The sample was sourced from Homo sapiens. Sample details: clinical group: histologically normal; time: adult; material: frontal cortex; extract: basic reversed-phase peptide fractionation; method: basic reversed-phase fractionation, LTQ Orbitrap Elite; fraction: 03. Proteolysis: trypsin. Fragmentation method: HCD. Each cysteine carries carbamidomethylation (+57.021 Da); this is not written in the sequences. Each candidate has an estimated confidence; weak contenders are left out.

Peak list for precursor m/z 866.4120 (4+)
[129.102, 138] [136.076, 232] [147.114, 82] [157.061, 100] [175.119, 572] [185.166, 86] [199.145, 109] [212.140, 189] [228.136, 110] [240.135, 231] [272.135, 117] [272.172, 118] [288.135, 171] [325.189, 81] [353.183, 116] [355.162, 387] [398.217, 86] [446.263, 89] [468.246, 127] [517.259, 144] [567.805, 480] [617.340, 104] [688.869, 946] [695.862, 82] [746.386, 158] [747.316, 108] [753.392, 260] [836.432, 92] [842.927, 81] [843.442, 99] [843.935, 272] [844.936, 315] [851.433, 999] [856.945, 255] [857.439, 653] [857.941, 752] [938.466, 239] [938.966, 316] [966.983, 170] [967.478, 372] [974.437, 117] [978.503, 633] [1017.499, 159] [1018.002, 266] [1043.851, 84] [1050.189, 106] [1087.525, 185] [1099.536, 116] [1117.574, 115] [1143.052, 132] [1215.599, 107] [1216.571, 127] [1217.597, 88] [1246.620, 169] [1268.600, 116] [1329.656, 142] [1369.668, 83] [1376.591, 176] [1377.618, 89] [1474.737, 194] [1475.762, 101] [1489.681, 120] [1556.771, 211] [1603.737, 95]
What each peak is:
136.076  imm Y
175.119  y1
288.135  a2
517.259  y13+++
938.466  y8-NH3
938.966  y16++
967.478  y17++
1017.499  y27+++
1018.002  y18++
1099.536  y19++
1143.052  y20++
Best candidate: EWPQTHQASISYTGPTERPPN[Deamidated]EPEETPVQR, favoured; else EWPQTHQASISYTGPTERPPNEPEETPVQ[Deamidated]R, outside chance
Organism: Homo sapiens; Neutral mass: 3461.619 Da